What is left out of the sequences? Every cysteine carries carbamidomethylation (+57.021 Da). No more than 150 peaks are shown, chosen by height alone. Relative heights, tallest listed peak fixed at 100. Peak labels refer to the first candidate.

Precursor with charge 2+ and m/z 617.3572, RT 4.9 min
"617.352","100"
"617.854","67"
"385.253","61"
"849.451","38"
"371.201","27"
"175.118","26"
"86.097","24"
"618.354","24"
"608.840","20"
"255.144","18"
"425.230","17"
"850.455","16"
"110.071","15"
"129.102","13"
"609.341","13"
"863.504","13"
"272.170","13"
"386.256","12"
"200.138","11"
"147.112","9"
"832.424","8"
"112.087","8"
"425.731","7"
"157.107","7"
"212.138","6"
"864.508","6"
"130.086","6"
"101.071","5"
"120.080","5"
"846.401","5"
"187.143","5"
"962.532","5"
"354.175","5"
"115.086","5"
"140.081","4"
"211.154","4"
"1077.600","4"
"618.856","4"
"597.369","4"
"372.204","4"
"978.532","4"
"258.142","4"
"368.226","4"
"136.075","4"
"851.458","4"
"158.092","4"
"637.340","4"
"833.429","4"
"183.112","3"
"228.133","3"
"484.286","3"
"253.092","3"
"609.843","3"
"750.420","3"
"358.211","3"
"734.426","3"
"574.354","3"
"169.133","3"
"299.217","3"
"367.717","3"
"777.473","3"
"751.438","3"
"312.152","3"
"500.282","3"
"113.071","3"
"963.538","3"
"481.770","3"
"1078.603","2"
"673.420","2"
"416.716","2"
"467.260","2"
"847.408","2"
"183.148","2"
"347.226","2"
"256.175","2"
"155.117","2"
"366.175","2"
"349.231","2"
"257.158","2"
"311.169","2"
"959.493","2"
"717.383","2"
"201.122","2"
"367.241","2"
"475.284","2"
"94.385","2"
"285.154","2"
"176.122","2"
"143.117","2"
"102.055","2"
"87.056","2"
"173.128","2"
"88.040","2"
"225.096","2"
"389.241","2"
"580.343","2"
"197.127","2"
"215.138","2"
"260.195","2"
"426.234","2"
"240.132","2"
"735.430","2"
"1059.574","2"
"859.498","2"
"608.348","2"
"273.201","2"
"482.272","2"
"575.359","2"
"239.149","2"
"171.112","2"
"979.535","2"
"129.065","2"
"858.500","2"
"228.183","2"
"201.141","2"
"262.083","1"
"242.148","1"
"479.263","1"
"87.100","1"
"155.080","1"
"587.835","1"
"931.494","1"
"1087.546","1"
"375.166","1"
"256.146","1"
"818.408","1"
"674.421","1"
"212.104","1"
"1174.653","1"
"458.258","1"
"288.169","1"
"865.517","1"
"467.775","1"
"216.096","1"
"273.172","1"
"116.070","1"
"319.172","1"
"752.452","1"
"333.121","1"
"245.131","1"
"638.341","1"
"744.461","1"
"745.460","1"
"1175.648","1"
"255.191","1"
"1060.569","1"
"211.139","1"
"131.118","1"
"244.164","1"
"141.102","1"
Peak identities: y1 (175.118), y2 (272.170), y3 (385.253), y4 (500.282), y5 (637.340), y5^2 (319.172), y6 (750.420), y7 (863.504), y8 (978.532), y9 (1077.600), b2 (256.175), b3 (371.201), b4 (484.286), b5 (597.369), b6 (734.426), b6^2 (367.717), b7 (849.451), b7^2 (425.230), b8 (962.532), b8^2 (481.770), y1-H2O (157.107), y1-NH3 (158.092), y2-NH3 (255.144), y3-H2O (367.241), y3-NH3 (368.226), y4-H2O (482.272), b2-NH3 (239.149), b3-NH3 (354.175), b4-NH3 (467.260), b5-NH3 (580.343), b7-NH3 (832.424), b7-NH3^2 (416.716), a2 (228.183), parent-H2O^2 (608.348), parent-NH3^2 (608.840), parent^2 (617.352), int(HD-CO) (225.096), int(HD) (253.092), int(IHD) (366.175), immonium L/I (86.097), immonium D (88.040), immonium H (110.071), immonium R-NH3 (112.087), immonium L/I M+1 (87.100), y1 M+1 (176.122), y2-NH3 M+1 (256.146), y2 M+1 (273.172), b3 M+1 (372.204), y3 M+1 (386.256), b7^2 M+1 (425.731), b7^2 M+2 (426.234), parent-NH3^2 M+1 (609.341), parent-NH3^2 M+2 (609.843), parent^2 M+1 (617.854), parent^2 M+2 (618.354), parent^2 M+3 (618.856), y5 M+1 (638.341), b6 M+1 (735.430), b7-NH3 M+1 (833.429), b7 M+1 (850.455), b7 M+2 (851.458), y7 M+1 (864.508), y7 M+2 (865.517), b8 M+1 (963.538), y8 M+1 (979.535), y9 M+1 (1078.603)
Peptide: RVDIIHDLPR
Confidence: 0.99
Elemental formula: C54H92N18O15 | Error: +0.7 ppm | Cleavages seen: 9 of 9 | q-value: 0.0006 | Measured neutral mass: 1232.700 Da | Order not fixed by the main ion series: none

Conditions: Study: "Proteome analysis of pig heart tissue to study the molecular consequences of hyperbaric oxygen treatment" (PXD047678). Taxon: Sus scrofa domesticus. Protein digestion was performed with trypsin. Run on Q Exactive, fragmented with HCD.